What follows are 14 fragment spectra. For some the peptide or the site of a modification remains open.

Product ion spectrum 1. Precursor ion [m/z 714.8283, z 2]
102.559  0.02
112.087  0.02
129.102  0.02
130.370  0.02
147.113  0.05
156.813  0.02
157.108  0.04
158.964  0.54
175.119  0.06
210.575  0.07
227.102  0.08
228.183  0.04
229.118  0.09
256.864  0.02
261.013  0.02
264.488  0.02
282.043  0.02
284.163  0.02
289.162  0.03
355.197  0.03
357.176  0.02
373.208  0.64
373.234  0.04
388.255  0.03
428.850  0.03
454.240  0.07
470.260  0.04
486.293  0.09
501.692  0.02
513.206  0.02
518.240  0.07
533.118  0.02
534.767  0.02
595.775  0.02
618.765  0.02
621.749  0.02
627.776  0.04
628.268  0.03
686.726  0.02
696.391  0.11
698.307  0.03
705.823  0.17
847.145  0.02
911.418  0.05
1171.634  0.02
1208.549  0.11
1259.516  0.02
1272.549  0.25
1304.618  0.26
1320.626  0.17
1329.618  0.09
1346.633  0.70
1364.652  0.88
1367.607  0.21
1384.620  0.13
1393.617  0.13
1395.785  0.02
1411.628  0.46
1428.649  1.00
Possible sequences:
1. RVM(ox)DELAGTENR with a sodium ion in place of a proton (+21.982 Da) (unlocalised) (35%)
2. anything else (65%)
Assigned peaks: 112.087 = imm. R-NH3, 157.108 = y1-H2O, 175.119 = y1, 228.183 = a2, 289.162 = y2, 454.240 = b4-CH4SO, 518.240 = b4, 618.765 = b11-H2O(2+), 627.776 = b11(2+), 628.268 = y11-NH3(2+), 705.823 = parent-H2O(2+), 911.418 = y8, 1208.549 = y11-CH4SO, 1272.549 = y11, 1428.649 = parent

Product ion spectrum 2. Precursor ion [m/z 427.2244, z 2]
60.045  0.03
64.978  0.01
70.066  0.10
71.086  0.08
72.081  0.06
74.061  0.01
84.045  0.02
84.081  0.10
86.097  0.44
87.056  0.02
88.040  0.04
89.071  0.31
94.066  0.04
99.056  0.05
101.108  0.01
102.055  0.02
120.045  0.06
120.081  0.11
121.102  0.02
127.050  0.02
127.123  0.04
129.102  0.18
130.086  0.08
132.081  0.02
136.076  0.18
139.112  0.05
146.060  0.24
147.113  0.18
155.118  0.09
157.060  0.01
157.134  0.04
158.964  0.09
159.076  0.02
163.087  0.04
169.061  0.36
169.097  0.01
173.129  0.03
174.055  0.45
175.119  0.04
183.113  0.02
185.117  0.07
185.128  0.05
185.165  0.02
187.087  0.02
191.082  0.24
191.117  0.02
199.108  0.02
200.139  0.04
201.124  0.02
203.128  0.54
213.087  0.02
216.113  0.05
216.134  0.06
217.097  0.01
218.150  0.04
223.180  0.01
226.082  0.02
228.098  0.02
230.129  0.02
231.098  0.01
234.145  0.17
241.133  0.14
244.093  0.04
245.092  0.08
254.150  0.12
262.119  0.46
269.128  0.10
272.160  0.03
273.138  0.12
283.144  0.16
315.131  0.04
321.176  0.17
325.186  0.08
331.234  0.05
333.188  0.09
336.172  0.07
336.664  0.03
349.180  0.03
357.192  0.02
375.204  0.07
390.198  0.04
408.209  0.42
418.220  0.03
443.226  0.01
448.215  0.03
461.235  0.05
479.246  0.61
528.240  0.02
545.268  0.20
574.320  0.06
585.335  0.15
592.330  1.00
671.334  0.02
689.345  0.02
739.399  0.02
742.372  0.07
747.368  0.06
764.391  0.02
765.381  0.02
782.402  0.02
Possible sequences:
1. AW(kyn)LASSSK (90%)
Precursor error: +0.1 ppm; Explained intensity: 44%; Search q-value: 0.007; Protein match: A-type ATP synthase subunit E (atpE, A0A060HIZ5)
Assigned peaks: 60.045 = imm. S, 84.081 = imm. K-NH3, 86.097 = imm. L/I, 101.108 = imm. K, 129.102 = y1-H2O, 130.086 = y1-NH3, 147.113 = y1, 216.134 = y2-H2O, 234.145 = y2, 254.150 = LAS-H2O internal, 262.119 = b2, 272.160 = LAS internal, 321.176 = y3, 357.192 = b3-H2O, 375.204 = b3, 390.198 = y4-H2O, 408.209 = y4, 418.220 = parent-H2O(2+), 461.235 = y5-H2O, 479.246 = y5, 574.320 = y6-H2O, 592.330 = y6, 764.391 = y7-H2O, 765.381 = y7-NH3, 782.402 = y7

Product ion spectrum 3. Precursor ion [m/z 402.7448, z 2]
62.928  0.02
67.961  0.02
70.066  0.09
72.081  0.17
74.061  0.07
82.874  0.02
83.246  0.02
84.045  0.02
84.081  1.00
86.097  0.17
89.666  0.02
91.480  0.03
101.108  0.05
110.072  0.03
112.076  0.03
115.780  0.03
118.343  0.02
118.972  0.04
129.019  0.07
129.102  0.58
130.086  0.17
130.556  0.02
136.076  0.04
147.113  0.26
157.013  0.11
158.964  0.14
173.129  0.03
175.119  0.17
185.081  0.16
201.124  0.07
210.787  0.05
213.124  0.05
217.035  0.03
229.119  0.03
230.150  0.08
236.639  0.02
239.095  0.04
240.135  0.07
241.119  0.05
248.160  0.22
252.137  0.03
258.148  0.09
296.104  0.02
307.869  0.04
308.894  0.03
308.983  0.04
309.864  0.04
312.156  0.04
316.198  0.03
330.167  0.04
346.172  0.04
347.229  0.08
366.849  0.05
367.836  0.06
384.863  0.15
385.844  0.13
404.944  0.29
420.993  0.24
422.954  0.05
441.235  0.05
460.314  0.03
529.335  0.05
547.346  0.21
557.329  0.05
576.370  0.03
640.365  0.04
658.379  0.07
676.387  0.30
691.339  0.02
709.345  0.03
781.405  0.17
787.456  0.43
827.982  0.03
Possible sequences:
1. KESIVTK (99%)
Precursor error: -0.3 ppm; Explained intensity: 54%; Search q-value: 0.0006; Protein match: A-type ATP synthase subunit I (atpI, A0A060HN12)
Assigned peaks: 72.081 = imm. V, 74.061 = imm. T, 84.045 = imm. E-H2O, 84.081 = imm. K-NH3, 86.097 = imm. L/I, 101.108 = a1, 129.102 = y1-H2O, 130.086 = y1-NH3, 147.113 = y1, 230.150 = a2, 240.135 = b2-H2O, 241.119 = b2-NH3, 248.160 = y2, 258.148 = b2, 312.156 = ESI-H2O internal, 330.167 = ESI internal, 347.229 = y3, 441.235 = b4-NH3, 460.314 = y4, 529.335 = y5-H2O, 547.346 = y5, 557.329 = b5, 640.365 = b6-H2O, 658.379 = b6, 676.387 = y6

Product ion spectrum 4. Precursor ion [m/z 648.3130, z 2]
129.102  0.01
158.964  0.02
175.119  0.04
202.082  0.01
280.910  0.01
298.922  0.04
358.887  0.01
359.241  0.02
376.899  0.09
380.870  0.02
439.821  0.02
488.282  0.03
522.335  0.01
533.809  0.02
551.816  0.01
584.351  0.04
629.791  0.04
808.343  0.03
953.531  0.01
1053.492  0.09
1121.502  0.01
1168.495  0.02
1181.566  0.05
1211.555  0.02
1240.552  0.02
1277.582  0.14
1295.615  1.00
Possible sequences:
1. IEGNEKDELAR and a sodium ion in place of a proton (+21.982 Da), position not fixed by the fragments (40%)
2. anything else (60%)
Assigned peaks: 175.119 = y1, 359.241 = y3, 488.282 = y4, 808.343 = b7, 1053.492 = y9, 1121.502 = b10, 1295.615 = parent

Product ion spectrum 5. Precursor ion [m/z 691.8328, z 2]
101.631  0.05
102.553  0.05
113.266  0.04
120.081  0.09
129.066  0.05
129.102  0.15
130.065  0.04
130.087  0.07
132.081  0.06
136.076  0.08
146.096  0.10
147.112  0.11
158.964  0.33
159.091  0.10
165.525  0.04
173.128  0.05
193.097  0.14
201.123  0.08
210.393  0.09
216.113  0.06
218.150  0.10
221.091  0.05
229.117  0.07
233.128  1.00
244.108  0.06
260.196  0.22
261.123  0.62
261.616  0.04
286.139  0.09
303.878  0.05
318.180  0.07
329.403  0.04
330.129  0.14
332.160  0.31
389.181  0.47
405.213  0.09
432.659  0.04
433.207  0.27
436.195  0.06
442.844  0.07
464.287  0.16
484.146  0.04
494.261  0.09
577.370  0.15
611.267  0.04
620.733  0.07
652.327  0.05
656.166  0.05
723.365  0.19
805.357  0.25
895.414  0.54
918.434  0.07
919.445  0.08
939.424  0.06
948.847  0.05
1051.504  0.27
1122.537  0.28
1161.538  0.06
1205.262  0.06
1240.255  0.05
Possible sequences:
1. (+26)-SFAGVGDASAFEAK (85%)
2. anything else (15%)
Precursor error: -0.3 ppm; Explained intensity: 54%; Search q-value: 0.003; Protein match: Peptidase (NVIE_000010, A0A060HLW8)
Assigned peaks: 120.081 = imm. F, 129.066 = AG internal, 129.102 = y1-H2O, 130.087 = y1-NH3, 147.112 = y1, 201.123 = y2-NH3, 218.150 = y2, 233.128 = a2, 261.123 = b2, 332.160 = b3, 389.181 = b4, 494.261 = y4, 652.327 = y6, 723.365 = y7, 895.414 = y9, 1051.504 = y11, 1122.537 = y12

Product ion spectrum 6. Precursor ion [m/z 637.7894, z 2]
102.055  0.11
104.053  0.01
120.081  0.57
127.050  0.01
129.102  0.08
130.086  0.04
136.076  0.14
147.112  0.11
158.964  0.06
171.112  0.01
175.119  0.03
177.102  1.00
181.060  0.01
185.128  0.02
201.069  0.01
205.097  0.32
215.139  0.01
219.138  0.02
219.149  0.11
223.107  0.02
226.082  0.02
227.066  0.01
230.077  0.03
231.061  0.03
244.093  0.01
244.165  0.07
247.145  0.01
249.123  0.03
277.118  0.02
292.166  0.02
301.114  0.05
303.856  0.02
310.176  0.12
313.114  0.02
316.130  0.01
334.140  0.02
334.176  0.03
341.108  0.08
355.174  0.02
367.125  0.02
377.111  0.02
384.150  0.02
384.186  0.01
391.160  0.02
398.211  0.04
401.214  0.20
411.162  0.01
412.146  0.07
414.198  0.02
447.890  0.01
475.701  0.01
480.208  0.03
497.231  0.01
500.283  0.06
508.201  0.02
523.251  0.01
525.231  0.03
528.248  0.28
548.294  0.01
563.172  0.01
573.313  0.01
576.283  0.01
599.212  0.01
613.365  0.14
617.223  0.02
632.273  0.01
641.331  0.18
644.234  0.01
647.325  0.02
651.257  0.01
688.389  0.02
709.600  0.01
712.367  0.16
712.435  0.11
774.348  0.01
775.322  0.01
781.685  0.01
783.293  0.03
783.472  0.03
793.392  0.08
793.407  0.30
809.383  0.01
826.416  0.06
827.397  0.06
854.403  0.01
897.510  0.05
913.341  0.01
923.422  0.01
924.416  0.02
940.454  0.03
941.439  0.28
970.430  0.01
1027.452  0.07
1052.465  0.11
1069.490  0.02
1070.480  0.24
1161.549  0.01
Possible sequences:
1. GFEN(deam)NALMSYK (60%)
2. GFENN(deam)ALMSYK (40%)
Too few site-determining ions to place the modification firmly.
Protein match: Uncharacterized protein (NVIE_001500, A0A060HFG1)
Assigned peaks (best match): 102.055 = imm. E, 104.053 = imm. M, 120.081 = imm. F, 129.102 = y1-H2O, 130.086 = y1-NH3, 136.076 = imm. Y, 147.112 = y1, 177.102 = a2, 185.128 = AL internal, 205.097 = b2, 230.077 = N(deam)N internal, 249.123 = FE-CO internal, 277.118 = FE internal, 292.166 = y2-H2O, 301.114 = N(deam)NA internal, 310.176 = y2, 316.130 = b3-H2O, 334.140 = b3, 414.198 = N(deam)NAL internal, 528.248 = y4, 617.223 = b6-NH3, 641.331 = y5, 712.367 = y6, 809.383 = y7-NH3, 826.416 = y7, 923.422 = y8-H2O, 924.416 = y8-NH3, 941.439 = y8, 1052.465 = y9-H2O, 1070.480 = y9

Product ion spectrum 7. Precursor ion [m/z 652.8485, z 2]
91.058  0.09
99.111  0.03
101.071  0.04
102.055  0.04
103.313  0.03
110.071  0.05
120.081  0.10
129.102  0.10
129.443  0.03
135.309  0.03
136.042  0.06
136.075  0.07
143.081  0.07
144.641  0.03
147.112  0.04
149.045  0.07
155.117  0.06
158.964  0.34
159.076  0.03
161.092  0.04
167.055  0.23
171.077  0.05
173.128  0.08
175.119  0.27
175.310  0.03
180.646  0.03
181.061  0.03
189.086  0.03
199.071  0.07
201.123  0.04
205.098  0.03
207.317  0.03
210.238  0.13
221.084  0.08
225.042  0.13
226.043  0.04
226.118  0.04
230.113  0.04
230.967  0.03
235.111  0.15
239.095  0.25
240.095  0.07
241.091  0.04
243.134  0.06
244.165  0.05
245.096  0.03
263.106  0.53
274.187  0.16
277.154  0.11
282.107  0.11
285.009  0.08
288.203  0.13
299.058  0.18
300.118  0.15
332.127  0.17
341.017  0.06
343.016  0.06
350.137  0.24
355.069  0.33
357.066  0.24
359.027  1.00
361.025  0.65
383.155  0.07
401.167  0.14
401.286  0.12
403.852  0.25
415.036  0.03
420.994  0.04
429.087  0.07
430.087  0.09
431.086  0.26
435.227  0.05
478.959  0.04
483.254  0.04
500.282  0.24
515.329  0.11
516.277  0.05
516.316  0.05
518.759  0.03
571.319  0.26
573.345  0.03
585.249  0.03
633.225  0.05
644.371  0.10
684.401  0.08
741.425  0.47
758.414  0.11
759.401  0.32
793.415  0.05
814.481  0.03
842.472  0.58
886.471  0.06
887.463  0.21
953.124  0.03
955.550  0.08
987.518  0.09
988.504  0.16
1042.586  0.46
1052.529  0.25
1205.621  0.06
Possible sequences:
1. VM(diox)SLTGLAPEVR (90%)
Precursor error: +1.4 ppm; Explained intensity: 30%; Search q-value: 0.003; Protein match: Putative sensor protein (NVIE_001950, A0A060HFL5)
Assigned peaks: 102.055 = imm. E, 175.119 = y1, 235.111 = a2, 245.096 = b2-H2O, 263.106 = b2, 274.187 = y2, 332.127 = b3-H2O, 350.137 = b3, 483.254 = y4-NH3, 500.282 = y4, 571.319 = y5, 684.401 = y6, 741.425 = y7, 842.472 = y8, 955.550 = y9, 1042.586 = y10, 1205.621 = y11

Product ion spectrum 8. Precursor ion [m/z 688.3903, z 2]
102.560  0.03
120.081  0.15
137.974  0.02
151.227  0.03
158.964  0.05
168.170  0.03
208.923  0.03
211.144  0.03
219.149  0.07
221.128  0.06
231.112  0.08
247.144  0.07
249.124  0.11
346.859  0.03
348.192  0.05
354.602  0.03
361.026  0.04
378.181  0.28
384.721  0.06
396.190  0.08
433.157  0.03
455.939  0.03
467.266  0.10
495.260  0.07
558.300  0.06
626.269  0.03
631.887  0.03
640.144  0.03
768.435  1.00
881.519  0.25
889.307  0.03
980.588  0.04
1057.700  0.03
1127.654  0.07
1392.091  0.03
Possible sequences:
1. FTFVLPIGASAPR (90%)
Precursor error: +0.1 ppm; Explained intensity: 83%; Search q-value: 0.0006; Protein match: Uncharacterized protein (NVIE_016740, A0A060HS03)
Assigned peaks: 120.081 = imm. F, 211.144 = LP internal, 219.149 = FV-CO internal, 221.128 = a2, 231.112 = b2-H2O, 247.144 = FV internal, 249.124 = b2, 348.192 = TFV internal, 378.181 = b3-H2O, 384.721 = y8(2+), 396.190 = b3, 467.266 = a4, 495.260 = b4, 558.300 = y6, 768.435 = y8, 881.519 = y9, 980.588 = y10, 1127.654 = y11

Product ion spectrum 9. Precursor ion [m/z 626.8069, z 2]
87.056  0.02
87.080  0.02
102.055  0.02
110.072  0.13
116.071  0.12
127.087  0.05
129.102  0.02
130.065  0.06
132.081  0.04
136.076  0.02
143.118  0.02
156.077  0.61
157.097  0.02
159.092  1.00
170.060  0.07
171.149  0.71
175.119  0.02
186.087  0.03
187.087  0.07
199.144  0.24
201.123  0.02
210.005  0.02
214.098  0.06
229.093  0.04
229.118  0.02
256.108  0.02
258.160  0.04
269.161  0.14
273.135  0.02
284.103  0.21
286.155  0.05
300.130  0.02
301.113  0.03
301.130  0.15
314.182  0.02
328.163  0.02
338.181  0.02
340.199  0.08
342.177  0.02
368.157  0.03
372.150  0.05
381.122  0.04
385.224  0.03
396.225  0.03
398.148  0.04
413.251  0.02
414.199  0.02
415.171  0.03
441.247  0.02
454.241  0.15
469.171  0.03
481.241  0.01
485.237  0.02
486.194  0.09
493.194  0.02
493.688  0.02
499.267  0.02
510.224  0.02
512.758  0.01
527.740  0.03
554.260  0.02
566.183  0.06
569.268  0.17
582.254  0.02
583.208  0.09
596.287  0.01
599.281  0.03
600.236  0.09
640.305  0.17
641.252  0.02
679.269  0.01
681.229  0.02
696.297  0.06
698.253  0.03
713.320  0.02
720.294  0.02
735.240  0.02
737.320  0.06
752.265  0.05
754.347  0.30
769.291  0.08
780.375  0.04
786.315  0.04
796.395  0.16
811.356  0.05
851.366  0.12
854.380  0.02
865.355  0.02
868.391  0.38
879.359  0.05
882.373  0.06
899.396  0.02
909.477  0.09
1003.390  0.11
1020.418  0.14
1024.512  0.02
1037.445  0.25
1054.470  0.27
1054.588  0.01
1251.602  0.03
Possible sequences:
1. VVWNNADNAIH (99%)
Precursor error: -0.3 ppm; Explained intensity: 65%; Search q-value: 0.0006; Protein match: Putative blue (Type 1) copper domain protein (NVIE_027550, A0A060HVG4)
Assigned peaks: 87.056 = imm. N, 110.072 = imm. H, 156.077 = y1, 159.092 = imm. W, 171.149 = a2, 186.087 = NA internal, 199.144 = b2, 229.093 = NN internal, 258.160 = VW-CO internal, 269.161 = y2, 273.135 = WN-CO internal, 286.155 = VW internal, 300.130 = NNA internal, 301.113 = NAD internal, 301.130 = WN internal, 340.199 = y3, 372.150 = ADNA internal, 385.224 = b3, 414.199 = DNAI internal, 415.171 = WNN internal, 454.241 = y4, 499.267 = b4, 527.740 = y9(2+), 569.268 = y5, 596.287 = b5-NH3, 640.305 = y6, 737.320 = y7-NH3, 754.347 = y7, 851.366 = y8-NH3, 868.391 = y8, 1037.445 = y9-NH3, 1054.470 = y9

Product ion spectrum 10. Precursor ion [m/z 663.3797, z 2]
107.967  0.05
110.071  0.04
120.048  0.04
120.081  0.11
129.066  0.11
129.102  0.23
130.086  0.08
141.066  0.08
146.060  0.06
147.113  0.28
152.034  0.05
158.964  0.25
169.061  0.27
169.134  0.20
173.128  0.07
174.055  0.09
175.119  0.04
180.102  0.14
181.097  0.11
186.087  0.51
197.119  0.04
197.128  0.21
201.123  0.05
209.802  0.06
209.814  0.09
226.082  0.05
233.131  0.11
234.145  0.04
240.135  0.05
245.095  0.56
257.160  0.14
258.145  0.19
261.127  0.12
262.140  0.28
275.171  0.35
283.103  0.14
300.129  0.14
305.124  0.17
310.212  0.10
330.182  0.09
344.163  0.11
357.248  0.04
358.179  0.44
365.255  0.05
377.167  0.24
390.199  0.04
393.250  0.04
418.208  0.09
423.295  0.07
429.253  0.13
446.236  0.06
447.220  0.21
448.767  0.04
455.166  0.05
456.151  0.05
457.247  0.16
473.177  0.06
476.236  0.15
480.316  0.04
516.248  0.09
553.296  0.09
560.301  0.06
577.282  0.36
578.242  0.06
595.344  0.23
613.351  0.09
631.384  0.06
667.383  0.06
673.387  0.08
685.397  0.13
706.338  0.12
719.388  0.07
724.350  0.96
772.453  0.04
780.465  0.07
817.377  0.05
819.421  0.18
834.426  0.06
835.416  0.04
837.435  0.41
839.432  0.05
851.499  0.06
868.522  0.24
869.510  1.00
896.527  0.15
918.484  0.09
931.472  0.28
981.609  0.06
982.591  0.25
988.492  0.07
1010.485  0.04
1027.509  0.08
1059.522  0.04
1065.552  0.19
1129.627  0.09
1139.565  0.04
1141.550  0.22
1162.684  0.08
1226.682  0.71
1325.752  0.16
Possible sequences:
1. VPM(ox)LPVLIGN(deam)QK (99%)
Precursor error: +1.8 ppm; Explained intensity: 38%; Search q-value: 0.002; Protein match: Protoheme IX farnesyltransferase (ctaB-1, A0A060HMV6)
Assigned peaks: 129.102 = y1-H2O, 130.086 = y1-NH3, 147.113 = y1, 169.134 = a2, 197.128 = b2, 257.160 = y2-H2O, 258.145 = y2-NH3, 275.171 = y2, 310.212 = LPV internal, 344.163 = b3, 358.179 = PM(ox)L internal, 390.199 = y3, 393.250 = b4-CH4SO, 423.295 = LPVL internal, 429.253 = a4, 447.220 = y4, 457.247 = b4, 480.316 = PVLIG internal, 560.301 = y5, 595.344 = PVLIGN(deam) internal, 667.383 = PM(ox)LPVL internal, 673.387 = y6, 772.453 = y7, 869.510 = y8, 982.591 = y9, 1129.627 = y10, 1162.684 = y11-CH4SO, 1226.682 = y11, 1325.752 = parent

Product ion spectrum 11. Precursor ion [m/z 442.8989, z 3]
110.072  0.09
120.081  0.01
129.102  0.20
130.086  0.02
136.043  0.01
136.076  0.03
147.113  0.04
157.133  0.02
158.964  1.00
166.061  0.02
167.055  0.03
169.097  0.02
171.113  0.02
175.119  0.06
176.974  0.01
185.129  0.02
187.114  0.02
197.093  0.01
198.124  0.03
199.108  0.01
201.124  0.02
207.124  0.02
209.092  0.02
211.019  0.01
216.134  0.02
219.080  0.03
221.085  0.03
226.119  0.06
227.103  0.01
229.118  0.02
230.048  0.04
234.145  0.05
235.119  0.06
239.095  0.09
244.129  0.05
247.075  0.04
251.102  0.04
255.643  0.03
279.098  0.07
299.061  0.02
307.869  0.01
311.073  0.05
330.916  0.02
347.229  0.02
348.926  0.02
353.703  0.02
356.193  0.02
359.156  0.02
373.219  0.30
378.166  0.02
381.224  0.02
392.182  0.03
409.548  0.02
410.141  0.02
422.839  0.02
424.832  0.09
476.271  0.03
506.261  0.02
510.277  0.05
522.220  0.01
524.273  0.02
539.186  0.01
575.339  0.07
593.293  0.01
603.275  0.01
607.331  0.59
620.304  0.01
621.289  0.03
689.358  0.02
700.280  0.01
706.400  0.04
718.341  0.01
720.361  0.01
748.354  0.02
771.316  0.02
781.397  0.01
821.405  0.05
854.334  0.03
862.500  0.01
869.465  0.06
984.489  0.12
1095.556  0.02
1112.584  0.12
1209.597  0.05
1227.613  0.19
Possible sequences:
1. VN(deam)KDYVPHPTR (95%)
Precursor error: +1.6 ppm; Explained intensity: 41%; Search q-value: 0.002; Protein match: dolichyl-phosphooligosaccharide-protein glycotransferase (NVIE_025270, A0A060HUN4)
Assigned peaks: 110.072 = imm. H, 136.076 = imm. Y, 175.119 = y1, 187.114 = y3(2+), 197.093 = b2-H2O, 255.643 = y4(2+), 353.703 = y6(2+), 356.193 = y3-NH3, 359.156 = N(deam)KD internal, 373.219 = y3, 378.166 = DYV internal, 506.261 = KDYV internal, 510.277 = y4, 522.220 = N(deam)KDY internal, 593.293 = a5, 603.275 = b5-H2O, 607.331 = y5, 621.289 = b5, 706.400 = y6, 720.361 = b6, 869.465 = y7, 984.489 = y8, 1095.556 = y9-NH3, 1112.584 = y9, 1209.597 = y10-H2O, 1227.613 = y10

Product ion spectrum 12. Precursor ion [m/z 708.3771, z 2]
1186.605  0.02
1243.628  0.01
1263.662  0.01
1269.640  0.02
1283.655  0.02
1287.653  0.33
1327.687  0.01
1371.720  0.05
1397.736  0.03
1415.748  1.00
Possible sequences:
1. KISLTYNVQAEK with a sodium ion in place of a proton (+21.982 Da); the site is not settled (30%)
2. anything else (70%)
Assigned peaks: 1269.640 = b11, 1287.653 = y11, 1415.748 = parent

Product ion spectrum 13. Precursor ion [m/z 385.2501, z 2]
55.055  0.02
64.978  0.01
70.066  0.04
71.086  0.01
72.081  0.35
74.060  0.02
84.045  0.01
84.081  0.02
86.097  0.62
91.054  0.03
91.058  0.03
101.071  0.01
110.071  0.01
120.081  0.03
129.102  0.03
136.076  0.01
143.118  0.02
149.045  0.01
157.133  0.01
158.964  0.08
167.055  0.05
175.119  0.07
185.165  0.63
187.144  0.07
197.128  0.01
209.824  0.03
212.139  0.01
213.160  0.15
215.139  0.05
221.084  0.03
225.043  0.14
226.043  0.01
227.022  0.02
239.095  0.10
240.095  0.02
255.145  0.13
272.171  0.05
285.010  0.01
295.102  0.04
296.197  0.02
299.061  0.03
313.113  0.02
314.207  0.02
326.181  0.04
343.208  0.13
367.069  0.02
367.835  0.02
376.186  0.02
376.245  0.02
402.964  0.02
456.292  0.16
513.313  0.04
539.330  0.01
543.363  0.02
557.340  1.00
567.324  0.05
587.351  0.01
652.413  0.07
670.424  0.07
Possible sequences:
1. VITLAPR (99%)
Precursor error: -0.2 ppm; Explained intensity: 78%; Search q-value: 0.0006; Protein match: tRNA (guanine(46)-N(7))-methyltransferase (NVIE_015460, A0A060HKM2)
Assigned peaks: 70.066 = imm. P, 72.081 = imm. V, 74.060 = imm. T, 86.097 = imm. L/I, 175.119 = y1, 185.165 = a2, 187.144 = IT-CO internal, 197.128 = IT-H2O internal, 213.160 = b2, 215.139 = IT internal, 255.145 = y2-NH3, 272.171 = y2, 296.197 = b3-H2O, 314.207 = b3, 326.181 = y3-NH3, 343.208 = y3, 376.245 = parent-H2O(2+), 456.292 = y4, 539.330 = y5-H2O, 557.340 = y5, 652.413 = y6-H2O, 670.424 = y6

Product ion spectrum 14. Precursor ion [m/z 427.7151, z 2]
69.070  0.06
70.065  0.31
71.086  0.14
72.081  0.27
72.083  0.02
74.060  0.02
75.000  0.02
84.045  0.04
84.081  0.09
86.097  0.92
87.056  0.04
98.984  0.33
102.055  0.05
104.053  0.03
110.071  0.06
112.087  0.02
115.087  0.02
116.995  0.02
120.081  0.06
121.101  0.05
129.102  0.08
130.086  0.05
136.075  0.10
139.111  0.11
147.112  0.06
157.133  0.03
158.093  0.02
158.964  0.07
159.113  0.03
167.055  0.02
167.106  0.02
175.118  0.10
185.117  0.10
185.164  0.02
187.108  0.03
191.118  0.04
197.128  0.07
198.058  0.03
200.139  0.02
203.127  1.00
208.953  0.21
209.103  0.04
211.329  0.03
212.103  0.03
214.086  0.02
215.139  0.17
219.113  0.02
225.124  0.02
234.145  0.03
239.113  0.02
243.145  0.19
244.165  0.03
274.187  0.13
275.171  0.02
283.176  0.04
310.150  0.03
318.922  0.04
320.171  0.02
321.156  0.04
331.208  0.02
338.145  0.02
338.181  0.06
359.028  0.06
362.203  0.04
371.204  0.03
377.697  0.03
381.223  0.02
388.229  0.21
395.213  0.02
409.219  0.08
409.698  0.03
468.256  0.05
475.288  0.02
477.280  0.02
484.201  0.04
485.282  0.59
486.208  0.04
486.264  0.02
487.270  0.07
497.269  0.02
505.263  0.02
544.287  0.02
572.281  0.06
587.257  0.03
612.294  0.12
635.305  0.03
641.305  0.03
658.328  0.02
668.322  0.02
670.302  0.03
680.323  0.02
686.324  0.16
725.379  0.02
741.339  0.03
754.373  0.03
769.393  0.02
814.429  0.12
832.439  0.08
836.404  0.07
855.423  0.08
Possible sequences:
1. EIDISGAK with a sodium ion in place of a proton (+21.982 Da) (unlocalised) (75%)
2. anything else (25%)
Assigned peaks: 84.045 = imm. E-H2O, 84.081 = imm. K-NH3, 86.097 = imm. L/I, 102.055 = a1, 129.102 = y1-H2O, 130.086 = y1-NH3, 147.112 = y1, 200.139 = y2-H2O, 215.139 = a2, 225.124 = b2-H2O, 275.171 = y3, 362.203 = y4, 475.288 = y5, 612.294 = y6, 725.379 = y7

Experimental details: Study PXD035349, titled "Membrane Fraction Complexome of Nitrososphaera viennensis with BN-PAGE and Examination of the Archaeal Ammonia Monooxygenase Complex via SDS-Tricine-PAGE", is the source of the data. Sample source (organism): Nitrososphaera viennensis EN76. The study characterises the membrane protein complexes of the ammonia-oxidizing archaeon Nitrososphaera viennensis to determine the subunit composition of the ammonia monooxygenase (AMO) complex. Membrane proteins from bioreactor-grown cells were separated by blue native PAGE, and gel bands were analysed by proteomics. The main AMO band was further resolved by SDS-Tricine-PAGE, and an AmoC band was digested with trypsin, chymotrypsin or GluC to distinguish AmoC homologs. The peptides result from digestion with trypsin. Tandem mass spectra were obtained on Q Exactive HF. Where isotope peaks gave a fragment's charge, it was converted to its singly charged m/z.